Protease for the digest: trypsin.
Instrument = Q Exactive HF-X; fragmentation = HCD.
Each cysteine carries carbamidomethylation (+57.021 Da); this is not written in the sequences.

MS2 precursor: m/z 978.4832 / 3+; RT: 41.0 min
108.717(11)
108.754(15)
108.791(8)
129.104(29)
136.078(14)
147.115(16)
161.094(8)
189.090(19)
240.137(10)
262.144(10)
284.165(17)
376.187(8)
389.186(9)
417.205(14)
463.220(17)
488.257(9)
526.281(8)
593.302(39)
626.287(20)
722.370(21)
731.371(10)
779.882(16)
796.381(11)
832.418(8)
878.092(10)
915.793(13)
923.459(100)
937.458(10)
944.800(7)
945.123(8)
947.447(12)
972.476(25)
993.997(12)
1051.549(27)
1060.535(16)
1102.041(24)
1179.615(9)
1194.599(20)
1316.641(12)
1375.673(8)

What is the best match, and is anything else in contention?
  TSIDEGKTDISLDDTYQKPTVYSNDK 99%

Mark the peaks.
129.10 is y1-H2O, 136.08 is immonium Y, 147.12 is y1, 161.09 is a2, 189.09 is b2, 262.14 is y2, 284.17 is b3-H2O, 376.19 is y3, 417.21 is b4, 463.22 is y4, 526.28 is y9^2, 626.29 is y5, 722.37 is y12^2, 731.37 is b7, 779.88 is y13^2, 796.38 is b15^2, 832.42 is b8, 878.09 is y23^3, 915.79 is y24^3, 923.46 is y8, 937.46 is y16^2, 944.80 is y25^3, 947.45 is b9, 972.48 is parent-H2O^3, 994.00 is y17^2, 1051.55 is y9, 1060.54 is b10, 1102.04 is y19^2, 1179.62 is y10, 1194.60 is y21^2, 1316.64 is y23^2, 1375.67 is b13